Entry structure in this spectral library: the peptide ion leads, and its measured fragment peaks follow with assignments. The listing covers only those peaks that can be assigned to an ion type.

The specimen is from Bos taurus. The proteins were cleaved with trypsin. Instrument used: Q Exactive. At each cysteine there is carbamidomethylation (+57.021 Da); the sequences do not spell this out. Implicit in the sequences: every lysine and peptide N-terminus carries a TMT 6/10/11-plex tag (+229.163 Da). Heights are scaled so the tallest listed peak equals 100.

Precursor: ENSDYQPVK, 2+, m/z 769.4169
m=101.07;h=6 "imm(Q)"
m=102.05;h=6 "imm(E)"
m=136.08;h=26 "imm(Y)"
m=202.08;h=3 "int(NS)"
m=226.12;h=6 "int(QP)"
m=230.17;h=90 "cleaved tag"
m=292.13;h=4 "int(YQ)"
m=331.22;h=17 "a1+"
m=359.21;h=27 "b1+"
m=376.28;h=66 "y1+"
m=445.26;h=5 "a2+"
m=473.26;h=14 "b2+"
m=475.34;h=6 "y2+"
m=532.29;h=7 "a3+"
m=560.29;h=8 "b3+"
m=572.40;h=100 "y3+"
m=658.29;h=3 "b4-NH3+"
m=675.31;h=84 "b4+"
m=682.45;h=4 "y4-H2O+"
m=683.43;h=11 "y4-NH3+"
m=700.46;h=8 "y4+"
m=760.41;h=11 "p-H2O++"
m=760.91;h=20 "p-NH3++"
m=810.39;h=6 "a5+"
m=838.38;h=31 "b5+"
m=863.52;h=27 "y5+"
m=938.44;h=16 "a6+"
m=949.41;h=3 "b6-NH3+"
m=966.44;h=58 "b6+"
m=978.55;h=5 "y6+"
m=1063.48;h=4 "b7+"
m=1065.57;h=5 "y7+"
m=1134.56;h=5 "a8+"
m=1162.56;h=14 "b8+"
m=1179.62;h=9 "y8+"
Confidence: 99%

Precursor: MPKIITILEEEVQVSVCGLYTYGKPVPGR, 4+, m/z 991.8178
m=101.07;h=38 "imm(Q)"
m=136.08;h=61 "imm(Y)"
m=175.12;h=33 "y1+"
m=230.17;h=100 "cleaved tag"
m=329.19;h=35 "y3+"
m=361.21;h=49 "b1+"
m=464.81;h=23 "b4++"
m=521.35;h=35 "b5++"
m=525.32;h=36 "y5+"
m=571.87;h=54 "b6++"
m=619.41;h=22 "b7-H2O++"
m=628.41;h=48 "b7++"
m=683.89;h=20 "y10++"
m=684.96;h=62 "b8++"
m=749.48;h=46 "b9++"
m=768.94;h=17 "y12++"
m=813.99;h=45 "b10++"
m=848.95;h=17 "y13++"
m=849.45;h=24 "y13++ iso1"
m=878.52;h=78 "b11++"
m=928.05;h=43 "b12++"
m=933.49;h=17 "y15-NH3++"
m=942.00;h=36 "y15++"
m=942.50;h=46 "y15++ iso1"
m=987.55;h=20 "p-NH3++++"
m=1055.56;h=29 "y17++"
m=1203.70;h=19 "y9+"
Confidence: 90%

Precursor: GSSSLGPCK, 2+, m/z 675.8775
m=230.17;h=100 "cleaved tag"
m=259.20;h=5 "a1+"
m=287.19;h=11 "b1+"
m=346.23;h=7 "a2+"
m=374.22;h=12 "b2+"
m=376.28;h=24 "y1+"
m=433.26;h=5 "a3+"
m=520.29;h=9 "a4+"
m=530.28;h=4 "b4-H2O+"
m=548.29;h=29 "b4+"
m=633.36;h=37 "y3+"
m=643.36;h=4 "b5-H2O+"
m=661.37;h=26 "b5+"
m=666.87;h=11 "p-H2O++"
m=690.38;h=43 "y4+"
m=718.39;h=24 "b6+"
m=803.47;h=11 "y5+"
m=947.48;h=3 "a8+"
m=975.47;h=6 "b8+"
m=977.53;h=6 "y7+"
Confidence: 99%